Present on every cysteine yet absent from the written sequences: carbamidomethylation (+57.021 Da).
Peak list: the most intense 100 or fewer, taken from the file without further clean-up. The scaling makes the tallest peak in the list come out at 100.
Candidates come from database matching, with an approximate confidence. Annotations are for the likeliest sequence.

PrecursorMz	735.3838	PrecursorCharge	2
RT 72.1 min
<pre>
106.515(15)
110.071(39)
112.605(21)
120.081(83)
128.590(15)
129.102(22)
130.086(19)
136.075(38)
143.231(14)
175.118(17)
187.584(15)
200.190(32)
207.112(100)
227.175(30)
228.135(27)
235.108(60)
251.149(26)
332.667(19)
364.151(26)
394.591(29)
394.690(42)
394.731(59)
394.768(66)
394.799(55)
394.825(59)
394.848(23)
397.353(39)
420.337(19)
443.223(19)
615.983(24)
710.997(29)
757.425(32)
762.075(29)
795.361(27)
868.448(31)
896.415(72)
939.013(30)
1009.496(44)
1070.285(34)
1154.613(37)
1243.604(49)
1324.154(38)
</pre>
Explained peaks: 175.118 is y1 +R, 795.361 is y6, 896.415 is y7 +T, 1009.496 is y8 +L, 1243.604 is y10 +SF, 227.175 is b2 +LL, 364.151 is int. TDF, 120.081 is Imm-F
Sequences that fit: {"LLSFLTDFQTER": "90%"}
Calculated mass: 1468.7562 Da; Precursor error: -2.1 ppm; Explained intensity: 23%; Cleavages seen: 5 of 11; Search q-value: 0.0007; Source protein: Calcium-binding protein 39-like (G4VB16); Organism: Schistosoma mansoni; Precursor neutral mass: 1468.753 Da

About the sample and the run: Biological source: Schistosoma mansoni. Reanalysis of shotgun proteomics data from dissected esophageal fragments of adult Schistosoma mansoni worms, aimed at characterising esophageal gland proteins (such as MEG proteins) as potential vaccine antigens. The original design compared esophageal fragments with the posterior male body as a reference proteome. Conditions of this sample: material: esophageal fragment of adult worm; time: adult, 45 days after mouse infection. Proteolytic enzyme: trypsin. Spectra from Q Exactive HF.